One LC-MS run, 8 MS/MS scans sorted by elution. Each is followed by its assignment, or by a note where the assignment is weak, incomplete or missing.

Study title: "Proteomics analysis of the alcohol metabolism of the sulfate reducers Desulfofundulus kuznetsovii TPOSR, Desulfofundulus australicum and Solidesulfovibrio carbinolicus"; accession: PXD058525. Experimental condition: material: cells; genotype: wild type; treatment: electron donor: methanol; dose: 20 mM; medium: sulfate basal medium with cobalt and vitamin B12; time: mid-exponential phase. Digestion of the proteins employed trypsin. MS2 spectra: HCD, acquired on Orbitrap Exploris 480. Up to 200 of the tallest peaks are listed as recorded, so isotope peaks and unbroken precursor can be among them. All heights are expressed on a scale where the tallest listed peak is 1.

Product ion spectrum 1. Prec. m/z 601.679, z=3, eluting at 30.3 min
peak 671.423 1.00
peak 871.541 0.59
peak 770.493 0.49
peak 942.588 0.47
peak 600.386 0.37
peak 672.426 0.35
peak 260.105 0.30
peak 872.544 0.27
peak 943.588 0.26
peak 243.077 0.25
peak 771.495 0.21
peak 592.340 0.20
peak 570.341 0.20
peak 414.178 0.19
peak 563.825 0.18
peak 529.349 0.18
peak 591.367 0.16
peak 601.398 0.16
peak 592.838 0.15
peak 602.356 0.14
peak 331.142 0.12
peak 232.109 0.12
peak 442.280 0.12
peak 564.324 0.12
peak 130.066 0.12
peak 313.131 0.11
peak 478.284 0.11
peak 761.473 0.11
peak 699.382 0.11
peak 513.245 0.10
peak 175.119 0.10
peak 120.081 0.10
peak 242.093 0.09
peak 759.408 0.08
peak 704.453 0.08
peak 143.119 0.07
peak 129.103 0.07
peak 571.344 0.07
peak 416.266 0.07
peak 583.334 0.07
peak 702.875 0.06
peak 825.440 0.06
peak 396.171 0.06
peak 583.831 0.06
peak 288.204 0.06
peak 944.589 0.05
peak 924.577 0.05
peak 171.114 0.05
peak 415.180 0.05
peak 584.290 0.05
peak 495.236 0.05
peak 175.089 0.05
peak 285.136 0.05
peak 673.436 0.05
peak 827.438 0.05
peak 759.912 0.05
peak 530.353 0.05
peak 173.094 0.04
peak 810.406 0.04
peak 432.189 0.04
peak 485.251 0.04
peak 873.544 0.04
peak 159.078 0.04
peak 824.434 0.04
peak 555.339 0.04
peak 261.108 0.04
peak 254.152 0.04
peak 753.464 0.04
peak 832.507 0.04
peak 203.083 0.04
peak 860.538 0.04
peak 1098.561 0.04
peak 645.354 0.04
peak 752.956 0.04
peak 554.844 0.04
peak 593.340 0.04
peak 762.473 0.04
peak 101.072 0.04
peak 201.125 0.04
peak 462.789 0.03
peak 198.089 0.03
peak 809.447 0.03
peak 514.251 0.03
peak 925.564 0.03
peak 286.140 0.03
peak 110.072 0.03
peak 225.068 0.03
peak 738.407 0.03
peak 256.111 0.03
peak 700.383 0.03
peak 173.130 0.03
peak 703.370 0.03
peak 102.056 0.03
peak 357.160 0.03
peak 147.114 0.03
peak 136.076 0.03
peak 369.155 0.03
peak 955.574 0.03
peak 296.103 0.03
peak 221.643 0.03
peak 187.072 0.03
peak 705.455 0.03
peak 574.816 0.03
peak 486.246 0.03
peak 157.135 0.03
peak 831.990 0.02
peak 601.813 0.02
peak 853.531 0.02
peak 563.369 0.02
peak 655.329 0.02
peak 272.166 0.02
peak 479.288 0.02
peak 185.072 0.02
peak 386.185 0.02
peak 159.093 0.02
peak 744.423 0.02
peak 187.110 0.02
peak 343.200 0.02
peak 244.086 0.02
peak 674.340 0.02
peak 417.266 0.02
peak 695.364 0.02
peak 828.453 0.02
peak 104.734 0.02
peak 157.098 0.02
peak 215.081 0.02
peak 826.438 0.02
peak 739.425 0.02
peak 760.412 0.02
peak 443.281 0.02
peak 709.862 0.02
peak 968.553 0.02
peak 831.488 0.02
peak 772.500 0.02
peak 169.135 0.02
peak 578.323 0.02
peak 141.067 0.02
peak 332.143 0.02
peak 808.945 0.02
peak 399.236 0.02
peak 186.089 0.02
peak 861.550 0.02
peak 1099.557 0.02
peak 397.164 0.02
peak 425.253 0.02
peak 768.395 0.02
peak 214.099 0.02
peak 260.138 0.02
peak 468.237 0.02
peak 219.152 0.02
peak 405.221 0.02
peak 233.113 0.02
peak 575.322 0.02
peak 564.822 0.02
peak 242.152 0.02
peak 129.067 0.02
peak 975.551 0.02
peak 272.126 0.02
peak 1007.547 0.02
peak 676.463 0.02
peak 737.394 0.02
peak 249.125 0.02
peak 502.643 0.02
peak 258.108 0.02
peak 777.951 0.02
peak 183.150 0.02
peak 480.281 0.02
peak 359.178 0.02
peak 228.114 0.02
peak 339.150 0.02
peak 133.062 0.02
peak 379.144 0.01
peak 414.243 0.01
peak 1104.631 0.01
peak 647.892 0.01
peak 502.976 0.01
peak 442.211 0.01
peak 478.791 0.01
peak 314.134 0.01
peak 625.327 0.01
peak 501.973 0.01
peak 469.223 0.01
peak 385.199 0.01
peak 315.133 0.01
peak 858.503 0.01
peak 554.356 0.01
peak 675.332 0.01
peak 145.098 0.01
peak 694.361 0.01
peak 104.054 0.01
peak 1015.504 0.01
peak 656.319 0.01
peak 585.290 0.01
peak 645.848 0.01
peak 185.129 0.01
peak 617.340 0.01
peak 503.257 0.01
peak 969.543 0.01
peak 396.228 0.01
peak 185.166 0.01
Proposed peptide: HGLGLLIGVDQEGAPVAR at M+1, 90%
Peak annotations: 175.119 is y1; 442.280 is y4; 221.643 is y4++; 570.341 is y6; 699.382 is y7; 827.438 is y8; 1098.561 is y11; 478.284 is b5; 591.367 is b6; 704.453 is b7; 761.473 is b8; 860.538 is b9; 645.354 is b13++; 425.253 is y4-NH3; 810.406 is y8-NH3; 405.221 is y8-H2O++; 563.369 is a6; 101.072 is Q immonium; 102.056 is E immonium; 110.072 is H immonium; 443.281 is y4 13C; 479.288 is b5 13C; 571.344 is y6 13C; 700.383 is y7 13C; 705.455 is b7 13C; 762.473 is b8 13C; 1099.557 is y11 13C

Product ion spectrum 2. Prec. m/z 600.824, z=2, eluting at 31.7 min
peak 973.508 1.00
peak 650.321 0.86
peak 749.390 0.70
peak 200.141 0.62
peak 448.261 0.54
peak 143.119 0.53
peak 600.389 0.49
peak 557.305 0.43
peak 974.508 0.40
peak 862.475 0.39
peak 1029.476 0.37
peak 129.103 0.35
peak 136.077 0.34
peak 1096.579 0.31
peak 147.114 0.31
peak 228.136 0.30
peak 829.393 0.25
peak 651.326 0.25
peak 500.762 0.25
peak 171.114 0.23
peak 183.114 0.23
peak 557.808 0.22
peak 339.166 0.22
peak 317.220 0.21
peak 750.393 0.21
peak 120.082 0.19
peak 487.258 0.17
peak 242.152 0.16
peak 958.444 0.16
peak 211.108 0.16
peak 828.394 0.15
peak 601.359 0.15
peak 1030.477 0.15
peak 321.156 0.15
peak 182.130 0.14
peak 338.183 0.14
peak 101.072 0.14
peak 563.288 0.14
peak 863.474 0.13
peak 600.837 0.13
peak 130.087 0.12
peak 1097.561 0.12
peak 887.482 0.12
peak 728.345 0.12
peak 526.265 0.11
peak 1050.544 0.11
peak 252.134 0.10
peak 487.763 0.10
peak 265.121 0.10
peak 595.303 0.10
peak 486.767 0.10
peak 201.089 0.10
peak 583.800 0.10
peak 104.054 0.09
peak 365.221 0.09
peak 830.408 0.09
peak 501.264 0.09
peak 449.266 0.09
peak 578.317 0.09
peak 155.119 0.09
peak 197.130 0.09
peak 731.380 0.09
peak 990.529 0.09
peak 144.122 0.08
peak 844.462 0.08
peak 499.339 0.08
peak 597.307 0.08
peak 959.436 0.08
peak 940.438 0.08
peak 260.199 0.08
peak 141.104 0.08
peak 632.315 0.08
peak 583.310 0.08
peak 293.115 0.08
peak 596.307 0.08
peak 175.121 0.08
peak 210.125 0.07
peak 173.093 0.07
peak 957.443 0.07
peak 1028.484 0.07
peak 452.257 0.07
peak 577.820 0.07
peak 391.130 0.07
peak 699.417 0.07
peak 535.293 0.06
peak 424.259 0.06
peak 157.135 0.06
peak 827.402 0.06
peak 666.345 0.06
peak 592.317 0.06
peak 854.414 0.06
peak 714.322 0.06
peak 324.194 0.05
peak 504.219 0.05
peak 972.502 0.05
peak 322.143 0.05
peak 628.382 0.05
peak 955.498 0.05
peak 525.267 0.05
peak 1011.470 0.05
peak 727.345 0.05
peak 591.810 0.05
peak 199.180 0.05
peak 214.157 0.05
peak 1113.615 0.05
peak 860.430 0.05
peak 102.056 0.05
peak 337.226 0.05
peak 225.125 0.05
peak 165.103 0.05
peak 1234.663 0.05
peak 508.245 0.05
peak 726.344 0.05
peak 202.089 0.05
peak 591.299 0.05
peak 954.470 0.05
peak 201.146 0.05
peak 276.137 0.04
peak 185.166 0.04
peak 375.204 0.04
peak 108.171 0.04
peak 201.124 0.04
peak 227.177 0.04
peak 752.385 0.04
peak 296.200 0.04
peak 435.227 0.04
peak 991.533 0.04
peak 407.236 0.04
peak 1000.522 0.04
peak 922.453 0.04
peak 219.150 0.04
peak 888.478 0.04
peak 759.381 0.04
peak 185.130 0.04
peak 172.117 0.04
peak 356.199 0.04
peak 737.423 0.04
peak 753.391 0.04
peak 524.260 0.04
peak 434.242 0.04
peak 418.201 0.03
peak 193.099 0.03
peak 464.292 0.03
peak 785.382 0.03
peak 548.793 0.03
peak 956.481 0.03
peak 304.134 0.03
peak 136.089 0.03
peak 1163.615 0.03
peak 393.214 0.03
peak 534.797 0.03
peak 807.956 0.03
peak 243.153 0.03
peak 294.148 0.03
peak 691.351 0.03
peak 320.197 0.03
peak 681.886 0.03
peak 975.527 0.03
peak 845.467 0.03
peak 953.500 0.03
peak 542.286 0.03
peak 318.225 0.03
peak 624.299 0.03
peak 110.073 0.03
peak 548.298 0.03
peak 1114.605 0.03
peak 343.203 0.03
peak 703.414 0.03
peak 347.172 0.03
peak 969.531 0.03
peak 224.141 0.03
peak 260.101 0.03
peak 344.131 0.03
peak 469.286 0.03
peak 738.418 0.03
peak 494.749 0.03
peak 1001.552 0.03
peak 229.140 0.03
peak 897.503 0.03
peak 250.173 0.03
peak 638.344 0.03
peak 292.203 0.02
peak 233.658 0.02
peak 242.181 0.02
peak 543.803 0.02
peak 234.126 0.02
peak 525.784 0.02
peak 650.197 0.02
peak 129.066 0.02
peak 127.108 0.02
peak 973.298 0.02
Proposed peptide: NLQ[Ammonia-loss]LVSDMGLK, 75%
Peak annotations: 147.114 is y1; 260.199 is y2; 317.220 is y3; 448.261 is y4; 563.288 is y5; 650.321 is y6; 749.390 is y7; 862.475 is y8; 973.508 is y9; 487.258 is y9++; 543.803 is y10++; 228.136 is b2; 339.166 is b3; 452.257 is b4; 129.103 is y1-H2O; 130.087 is y1-NH3; 632.315 is y6-H2O; 731.380 is y7-H2O; 844.462 is y8-H2O; 955.498 is y9-H2O; 956.481 is y9-NH3; 534.797 is y10-H2O++; 210.125 is b2-H2O; 211.108 is b2-NH3; 321.156 is b3-H2O; 322.143 is b3-NH3; 434.242 is b4-H2O; 435.227 is b4-NH3; 200.141 is a2; 424.259 is a4; 143.119 is internal GL-CO; 171.114 is internal GL; 197.130 is internal LQ[Ammonia-loss]-CO; 225.125 is internal LQ[Ammonia-loss]; 324.194 is internal Q[Ammonia-loss]LV; 391.130 is internal SDMG; 104.054 is M immonium; 144.122 is internal GL-CO 13C; 172.117 is internal GL 13C; 201.146 is a2 13C; 229.140 is b2 13C; 318.225 is y3 13C; 449.266 is y4 13C; 487.763 is y9++ 13C; 651.326 is y6 13C; 750.393 is y7 13C; 845.467 is y8-H2O 13C; 863.474 is y8 13C; 974.508 is y9 13C

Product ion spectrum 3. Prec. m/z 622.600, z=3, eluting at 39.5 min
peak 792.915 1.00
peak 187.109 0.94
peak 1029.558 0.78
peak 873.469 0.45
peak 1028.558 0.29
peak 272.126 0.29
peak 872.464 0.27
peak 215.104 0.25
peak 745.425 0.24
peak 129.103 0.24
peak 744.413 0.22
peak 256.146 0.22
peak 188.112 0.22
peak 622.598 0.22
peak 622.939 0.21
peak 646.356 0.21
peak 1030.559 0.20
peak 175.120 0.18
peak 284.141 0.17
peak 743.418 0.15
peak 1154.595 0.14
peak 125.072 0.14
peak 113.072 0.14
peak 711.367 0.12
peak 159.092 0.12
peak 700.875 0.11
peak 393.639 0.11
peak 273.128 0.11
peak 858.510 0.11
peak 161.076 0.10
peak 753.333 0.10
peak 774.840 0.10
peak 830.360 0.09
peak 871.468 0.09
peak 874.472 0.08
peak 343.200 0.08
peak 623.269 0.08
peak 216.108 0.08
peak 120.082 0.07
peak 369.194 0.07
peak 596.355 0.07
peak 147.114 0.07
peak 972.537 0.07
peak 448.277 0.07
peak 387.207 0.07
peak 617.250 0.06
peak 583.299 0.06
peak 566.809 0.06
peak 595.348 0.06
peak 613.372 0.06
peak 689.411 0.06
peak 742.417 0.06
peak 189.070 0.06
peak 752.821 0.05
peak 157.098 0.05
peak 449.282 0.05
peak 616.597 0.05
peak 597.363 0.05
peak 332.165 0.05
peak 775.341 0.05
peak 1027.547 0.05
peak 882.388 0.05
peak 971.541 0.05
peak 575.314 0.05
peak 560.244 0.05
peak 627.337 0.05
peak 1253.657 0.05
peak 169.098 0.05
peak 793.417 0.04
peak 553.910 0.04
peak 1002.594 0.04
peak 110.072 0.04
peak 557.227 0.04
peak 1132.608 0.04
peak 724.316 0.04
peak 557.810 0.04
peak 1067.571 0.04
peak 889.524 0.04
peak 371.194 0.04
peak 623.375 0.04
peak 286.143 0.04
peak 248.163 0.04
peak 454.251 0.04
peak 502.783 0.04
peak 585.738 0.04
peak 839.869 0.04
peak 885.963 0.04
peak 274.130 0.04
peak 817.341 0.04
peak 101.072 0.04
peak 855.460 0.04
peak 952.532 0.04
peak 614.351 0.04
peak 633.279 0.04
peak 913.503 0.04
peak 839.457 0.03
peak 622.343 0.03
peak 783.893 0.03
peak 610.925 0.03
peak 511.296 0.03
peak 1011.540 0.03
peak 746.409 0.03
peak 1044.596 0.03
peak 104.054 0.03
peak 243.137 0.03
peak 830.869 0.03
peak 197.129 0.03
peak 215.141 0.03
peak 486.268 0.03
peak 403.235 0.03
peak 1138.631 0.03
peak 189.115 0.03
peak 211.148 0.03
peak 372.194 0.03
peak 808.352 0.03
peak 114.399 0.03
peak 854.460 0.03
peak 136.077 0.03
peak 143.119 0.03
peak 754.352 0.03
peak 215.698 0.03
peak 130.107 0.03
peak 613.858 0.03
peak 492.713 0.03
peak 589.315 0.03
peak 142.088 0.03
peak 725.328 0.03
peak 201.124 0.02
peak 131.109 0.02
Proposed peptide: GMETTLDVVEGMQFDR plus a calcium ion in place of two protons (+37.947 Da), site not determined, 40%
Peak annotations: 175.120 is y1; 753.333 is y6; 882.388 is y7; 617.250 is y10++; 724.316 is y12++; 774.840 is y13++; 189.070 is b2; 830.360 is y14-H2O++; 161.076 is a2; 616.597 is precursor-H2O+++; 622.598 is precursor+++; 101.072 is Q immonium; 104.054 is M immonium; 120.082 is F immonium; 775.341 is y13++ 13C

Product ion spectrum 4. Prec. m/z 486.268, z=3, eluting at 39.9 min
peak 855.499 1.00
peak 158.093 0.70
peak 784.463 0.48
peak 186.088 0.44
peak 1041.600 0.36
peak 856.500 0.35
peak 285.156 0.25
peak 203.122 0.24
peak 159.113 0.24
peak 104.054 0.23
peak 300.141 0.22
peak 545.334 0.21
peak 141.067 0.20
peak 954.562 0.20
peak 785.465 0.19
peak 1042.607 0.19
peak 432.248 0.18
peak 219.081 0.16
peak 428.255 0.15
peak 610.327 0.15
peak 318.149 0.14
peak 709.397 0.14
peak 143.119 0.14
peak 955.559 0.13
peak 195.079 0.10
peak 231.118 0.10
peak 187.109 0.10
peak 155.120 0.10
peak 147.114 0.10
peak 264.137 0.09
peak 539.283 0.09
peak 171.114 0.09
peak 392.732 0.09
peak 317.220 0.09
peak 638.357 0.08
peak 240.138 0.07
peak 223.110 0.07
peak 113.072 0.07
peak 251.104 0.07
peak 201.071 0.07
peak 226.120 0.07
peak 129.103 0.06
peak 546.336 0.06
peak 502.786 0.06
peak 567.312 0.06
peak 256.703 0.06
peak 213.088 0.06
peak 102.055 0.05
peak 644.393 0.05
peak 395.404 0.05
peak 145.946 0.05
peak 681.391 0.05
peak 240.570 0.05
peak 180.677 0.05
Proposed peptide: NAVMSVAGT[Dehydrated]VIDAVK, 85%
Peak annotations: 147.114 is y1; 317.220 is y3; 159.113 is y3++; 432.248 is y4; 545.334 is y5; 644.393 is y6; 784.463 is y8; 392.732 is y8++; 855.499 is y9; 428.255 is y9++; 954.562 is y10; 1041.600 is y11; 186.088 is b2; 285.156 is b3; 129.103 is y1-H2O; 158.093 is a2; 113.072 is internal GT[Dehydrated]-CO; 141.067 is internal GT[Dehydrated]; 143.119 is internal AV-CO; 171.114 is internal AV; 187.109 is internal SV; 201.071 is internal MS-H2O; 203.122 is internal VM-CO; 219.081 is internal MS; 231.118 is internal VM; 240.138 is internal GT[Dehydrated]V; 300.141 is internal VMS-H2O; 318.149 is internal VMS; 104.054 is M immonium; 546.336 is y5 13C; 785.465 is y8 13C; 856.500 is y9 13C; 955.559 is y10 13C; 1042.607 is y11 13C

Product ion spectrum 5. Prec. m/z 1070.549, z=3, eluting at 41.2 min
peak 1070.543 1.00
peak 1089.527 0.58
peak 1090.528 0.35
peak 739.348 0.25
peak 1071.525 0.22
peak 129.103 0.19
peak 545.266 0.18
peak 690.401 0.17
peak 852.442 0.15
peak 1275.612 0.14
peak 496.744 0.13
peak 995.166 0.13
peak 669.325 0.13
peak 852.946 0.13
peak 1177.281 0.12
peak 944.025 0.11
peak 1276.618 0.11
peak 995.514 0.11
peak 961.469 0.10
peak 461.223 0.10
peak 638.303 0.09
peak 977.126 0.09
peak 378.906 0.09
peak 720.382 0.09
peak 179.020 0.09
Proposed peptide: LLPTGAHPLMDPFTETVLWPHESSEIYK at M+1, 60%
Peak annotations: 496.744 is y8++; 1089.527 is y9; 545.266 is y9++; 1275.612 is y10; 638.303 is y10++; 690.401 is b7; 129.103 is y1-H2O; 852.442 is b16-H2O++; 852.946 is b16-H2O++ 13C; 1090.528 is y9 13C; 1276.618 is y10 13C

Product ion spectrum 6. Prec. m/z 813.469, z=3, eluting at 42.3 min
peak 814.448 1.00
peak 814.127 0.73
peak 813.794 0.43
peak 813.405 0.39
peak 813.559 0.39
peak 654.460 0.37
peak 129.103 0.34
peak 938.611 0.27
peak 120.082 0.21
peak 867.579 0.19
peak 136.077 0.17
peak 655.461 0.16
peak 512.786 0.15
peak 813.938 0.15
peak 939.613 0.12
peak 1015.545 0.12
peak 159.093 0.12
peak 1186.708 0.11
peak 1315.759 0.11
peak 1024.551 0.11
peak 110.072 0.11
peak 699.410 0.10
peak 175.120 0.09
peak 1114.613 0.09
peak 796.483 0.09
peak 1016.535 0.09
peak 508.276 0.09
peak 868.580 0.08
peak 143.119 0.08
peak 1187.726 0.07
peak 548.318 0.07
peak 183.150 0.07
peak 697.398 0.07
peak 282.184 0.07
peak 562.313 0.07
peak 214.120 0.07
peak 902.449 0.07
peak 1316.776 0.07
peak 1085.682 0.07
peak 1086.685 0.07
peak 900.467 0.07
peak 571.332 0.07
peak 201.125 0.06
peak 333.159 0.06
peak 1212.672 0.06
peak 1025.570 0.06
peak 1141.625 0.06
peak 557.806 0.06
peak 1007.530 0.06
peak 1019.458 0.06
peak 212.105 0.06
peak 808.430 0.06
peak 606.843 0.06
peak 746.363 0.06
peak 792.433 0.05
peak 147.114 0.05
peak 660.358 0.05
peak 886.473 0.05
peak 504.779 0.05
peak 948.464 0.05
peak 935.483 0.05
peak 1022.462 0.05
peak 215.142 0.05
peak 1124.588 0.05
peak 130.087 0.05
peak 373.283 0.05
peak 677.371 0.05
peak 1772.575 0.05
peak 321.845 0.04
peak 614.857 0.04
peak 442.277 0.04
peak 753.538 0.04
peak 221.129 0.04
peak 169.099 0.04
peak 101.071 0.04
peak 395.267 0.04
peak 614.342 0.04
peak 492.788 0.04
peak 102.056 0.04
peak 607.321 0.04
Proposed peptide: WAKPTIVNNVETFANVPAIIIK, 99%
Peak annotations: 147.114 is y1; 373.283 is y3; 654.460 is y6; 753.538 is y7; 867.579 is y8; 938.611 is y9; 1085.682 is y10; 1186.708 is y11; 1315.759 is y12; 697.398 is b6; 796.483 is b7; 1024.551 is b9; 512.786 is b9++; 562.313 is b10++; 677.371 is b12++; 129.103 is y1-H2O; 130.087 is y1-NH3; 699.410 is y13-NH3++; 1007.530 is b9-NH3; 169.099 is internal PA; 214.120 is internal VN; 215.142 is internal TI; 282.184 is internal PAI; 333.159 is internal FAN; 395.267 is internal PAII; 102.056 is E immonium; 120.082 is F immonium; 159.093 is W immonium; 655.461 is y6 13C; 868.580 is y8 13C; 939.613 is y9 13C; 1086.685 is y10 13C

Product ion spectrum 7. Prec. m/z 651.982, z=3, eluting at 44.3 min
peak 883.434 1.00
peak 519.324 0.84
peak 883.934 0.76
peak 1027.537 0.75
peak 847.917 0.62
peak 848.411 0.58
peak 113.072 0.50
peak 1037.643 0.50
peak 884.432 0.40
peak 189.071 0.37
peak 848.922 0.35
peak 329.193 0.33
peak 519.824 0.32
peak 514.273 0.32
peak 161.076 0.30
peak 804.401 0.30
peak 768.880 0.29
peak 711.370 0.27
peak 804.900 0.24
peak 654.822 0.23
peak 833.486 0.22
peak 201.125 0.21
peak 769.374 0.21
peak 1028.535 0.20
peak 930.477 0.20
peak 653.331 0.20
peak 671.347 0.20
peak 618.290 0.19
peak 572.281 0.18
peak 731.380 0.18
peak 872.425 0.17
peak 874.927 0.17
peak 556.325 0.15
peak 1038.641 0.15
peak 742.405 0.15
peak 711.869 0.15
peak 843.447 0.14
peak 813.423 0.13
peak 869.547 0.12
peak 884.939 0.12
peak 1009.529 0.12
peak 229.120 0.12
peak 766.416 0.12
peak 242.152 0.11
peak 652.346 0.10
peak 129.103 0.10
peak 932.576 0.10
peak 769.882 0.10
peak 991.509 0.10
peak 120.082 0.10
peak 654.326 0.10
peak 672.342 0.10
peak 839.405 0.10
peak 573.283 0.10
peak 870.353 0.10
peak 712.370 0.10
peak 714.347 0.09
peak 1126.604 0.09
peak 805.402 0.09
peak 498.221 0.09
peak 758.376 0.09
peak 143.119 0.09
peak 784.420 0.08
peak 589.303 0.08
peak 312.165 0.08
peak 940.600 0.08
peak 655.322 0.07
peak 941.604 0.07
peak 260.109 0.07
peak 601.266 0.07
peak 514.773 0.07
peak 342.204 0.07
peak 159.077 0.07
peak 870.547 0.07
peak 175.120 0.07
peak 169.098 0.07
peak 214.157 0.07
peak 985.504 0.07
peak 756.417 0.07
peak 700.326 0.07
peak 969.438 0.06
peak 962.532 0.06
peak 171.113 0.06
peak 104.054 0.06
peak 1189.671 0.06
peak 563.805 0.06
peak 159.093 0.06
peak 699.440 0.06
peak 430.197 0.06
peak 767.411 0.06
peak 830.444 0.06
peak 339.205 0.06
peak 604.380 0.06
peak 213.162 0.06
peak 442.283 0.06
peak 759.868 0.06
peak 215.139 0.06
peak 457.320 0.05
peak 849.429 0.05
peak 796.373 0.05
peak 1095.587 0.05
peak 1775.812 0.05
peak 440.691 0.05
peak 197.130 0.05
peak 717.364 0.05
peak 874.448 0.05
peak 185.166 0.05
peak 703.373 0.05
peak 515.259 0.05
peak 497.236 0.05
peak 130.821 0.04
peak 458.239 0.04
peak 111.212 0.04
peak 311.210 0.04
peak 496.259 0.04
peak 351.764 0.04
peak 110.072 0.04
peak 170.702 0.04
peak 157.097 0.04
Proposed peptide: unassigned

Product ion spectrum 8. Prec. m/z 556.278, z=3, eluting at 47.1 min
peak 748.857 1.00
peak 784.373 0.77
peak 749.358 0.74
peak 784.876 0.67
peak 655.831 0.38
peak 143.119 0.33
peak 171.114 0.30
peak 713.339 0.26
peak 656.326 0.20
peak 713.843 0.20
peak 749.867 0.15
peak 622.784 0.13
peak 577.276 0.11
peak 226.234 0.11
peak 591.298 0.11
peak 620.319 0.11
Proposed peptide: VAADAELAEALDMIGR plus a sodium ion in place of a proton (+21.982 Da), site not determined, 40%
Peak annotations: 591.298 is y5; 620.319 is y11++; 655.831 is y12++; 713.339 is y13++; 748.857 is y14++; 784.373 is y15++; 171.114 is b2; 143.119 is a2; 713.843 is y13++ 13C; 749.358 is y14++ 13C; 784.876 is y15++ 13C